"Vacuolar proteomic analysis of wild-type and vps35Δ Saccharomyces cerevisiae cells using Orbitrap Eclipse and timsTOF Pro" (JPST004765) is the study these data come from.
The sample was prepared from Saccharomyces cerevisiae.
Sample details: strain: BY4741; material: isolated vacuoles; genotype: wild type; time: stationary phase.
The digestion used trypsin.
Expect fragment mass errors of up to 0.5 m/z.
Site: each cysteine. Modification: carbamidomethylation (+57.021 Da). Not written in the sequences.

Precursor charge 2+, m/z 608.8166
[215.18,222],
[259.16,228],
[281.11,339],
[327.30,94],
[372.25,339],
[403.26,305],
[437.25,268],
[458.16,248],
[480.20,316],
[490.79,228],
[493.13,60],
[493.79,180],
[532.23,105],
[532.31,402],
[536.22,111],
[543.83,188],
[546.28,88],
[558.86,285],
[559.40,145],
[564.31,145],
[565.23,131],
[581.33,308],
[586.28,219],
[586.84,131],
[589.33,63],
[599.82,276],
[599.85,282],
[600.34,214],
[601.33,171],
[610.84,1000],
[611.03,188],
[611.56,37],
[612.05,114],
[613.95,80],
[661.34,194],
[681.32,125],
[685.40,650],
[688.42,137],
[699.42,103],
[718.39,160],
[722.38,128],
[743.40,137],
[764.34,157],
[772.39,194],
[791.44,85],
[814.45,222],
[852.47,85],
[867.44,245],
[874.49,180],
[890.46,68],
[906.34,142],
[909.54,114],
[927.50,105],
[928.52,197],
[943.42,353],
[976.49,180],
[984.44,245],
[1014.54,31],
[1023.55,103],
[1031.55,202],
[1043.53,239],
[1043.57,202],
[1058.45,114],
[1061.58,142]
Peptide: GRLTQEEIDR
Confidence in the match: almost certain
Modifications: none | Formula: C49H85N17O19 | Monoisotopic mass: 1215.6208 Da | Precursor error: -1.7 ppm | Matched intensity: 21% | Bond coverage: 5 of 9 | Protein's organism: Saccharomyces cerevisiae | Observed mass: 1215.619 Da
Annotated peaks: 403.26 = y3 | 532.31 = y4 | 661.34 = y5 | 890.46 = y7 | 327.30 = b3 | 685.40 = b6 | 814.45 = b7 | 927.50 = b8 | 772.39 = y6-NH3 | 909.54 = b8-H2O | 1014.54 = a9 | 599.85 = parent-H2O^2